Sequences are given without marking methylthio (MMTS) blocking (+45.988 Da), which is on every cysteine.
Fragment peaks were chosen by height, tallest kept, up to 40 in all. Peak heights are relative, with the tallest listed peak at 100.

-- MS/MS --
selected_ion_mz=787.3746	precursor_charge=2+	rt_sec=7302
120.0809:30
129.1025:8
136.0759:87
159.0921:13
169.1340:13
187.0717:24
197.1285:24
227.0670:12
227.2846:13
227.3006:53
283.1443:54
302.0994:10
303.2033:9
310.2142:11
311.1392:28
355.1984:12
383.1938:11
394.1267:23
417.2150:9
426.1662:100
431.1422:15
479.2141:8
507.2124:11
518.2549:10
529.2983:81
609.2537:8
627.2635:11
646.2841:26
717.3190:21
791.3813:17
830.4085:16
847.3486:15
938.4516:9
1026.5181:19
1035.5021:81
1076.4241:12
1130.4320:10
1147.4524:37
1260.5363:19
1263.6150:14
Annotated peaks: 303.2033 = y3+ +GVK, 529.2983 = y5+ +PE, 791.3813 = y7+ +CI, 938.4516 = y8+ +F, 1035.5021 = y9+ +P, 518.2549 = y9++, 1263.6150 = y11+ +DL, 311.1392 = b2+ +YF, 426.1662 = b3+ +D, 129.1025 = y1-H2O+, 283.1443 = a2+, 187.0717 = internal-EG, 383.1938 = internal-PEGV, 394.1267 = internal-PFC, 507.2124 = internal-LPFC, 120.0809 = F immonium, 136.0759 = Y immonium
Rank 1: YFDLPFCIPEGVK
Est. probability: 0.99
Next best: n/a
Modifications: only the fixed ones | Chemical formula: C75H108N14O19S2 | Theoretical neutral mass: 1572.7357 Da | Precursor error: -0.6 ppm | Share of listed intensity explained: 61% | Cleavages seen: 7 of 12 | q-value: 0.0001

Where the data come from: Taxonomy: Arabidopsis thaliana. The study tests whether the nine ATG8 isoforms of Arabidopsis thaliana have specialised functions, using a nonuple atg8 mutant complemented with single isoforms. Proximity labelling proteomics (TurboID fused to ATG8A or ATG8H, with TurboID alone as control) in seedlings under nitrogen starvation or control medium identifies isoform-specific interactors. The sample: strain: Col-0; material: seedlings, 7-day-old; extract: streptavidin pull-down of biotinylated proteins, on-bead trypsin digest. Proteolytic enzyme: trypsin. Recorded with HCD fragmentation (instrument: Orbitrap Exploris 480).